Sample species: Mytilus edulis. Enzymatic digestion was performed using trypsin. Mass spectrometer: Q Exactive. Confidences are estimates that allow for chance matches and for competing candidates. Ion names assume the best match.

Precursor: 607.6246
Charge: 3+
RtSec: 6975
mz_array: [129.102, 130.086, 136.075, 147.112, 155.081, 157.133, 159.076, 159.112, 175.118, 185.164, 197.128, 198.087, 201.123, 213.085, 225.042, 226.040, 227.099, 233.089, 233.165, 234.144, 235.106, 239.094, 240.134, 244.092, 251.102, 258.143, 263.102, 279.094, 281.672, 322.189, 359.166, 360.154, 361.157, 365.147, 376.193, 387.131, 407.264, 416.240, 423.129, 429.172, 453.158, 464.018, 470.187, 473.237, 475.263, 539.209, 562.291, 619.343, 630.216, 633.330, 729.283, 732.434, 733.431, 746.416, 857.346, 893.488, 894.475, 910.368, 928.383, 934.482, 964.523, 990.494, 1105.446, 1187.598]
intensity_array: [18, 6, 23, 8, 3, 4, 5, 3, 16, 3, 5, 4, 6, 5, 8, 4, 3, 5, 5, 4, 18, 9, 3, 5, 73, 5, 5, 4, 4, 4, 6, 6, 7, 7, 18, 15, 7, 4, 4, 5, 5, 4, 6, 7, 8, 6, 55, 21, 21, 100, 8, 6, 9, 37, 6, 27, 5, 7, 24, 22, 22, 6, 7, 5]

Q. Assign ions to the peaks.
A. AS internal at 159.076, y1+ at 175.118, DP internal at 213.085, ASV-H2O internal at 240.134, b2+ at 244.092, ASV internal at 258.143, y3-NH3+ at 359.166, y3+ at 376.193, PEC(cam) internal at 387.131, b4-NH3+ at 453.158, b4+ at 470.187, y4+ at 475.263, y5+ at 562.291, b5+ at 630.216, y6+ at 633.330, b6+ at 729.283, y7+ at 746.416, b7+ at 857.346, y8+ at 893.488, b8-H2O+ at 910.368, b8+ at 928.383, y9+ at 964.523

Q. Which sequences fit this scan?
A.
1. QDPEC(cam)VQAFLASVSNR	confident, 99%

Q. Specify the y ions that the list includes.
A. y1, y3, y4, y5, y6, y7, y8 and y9.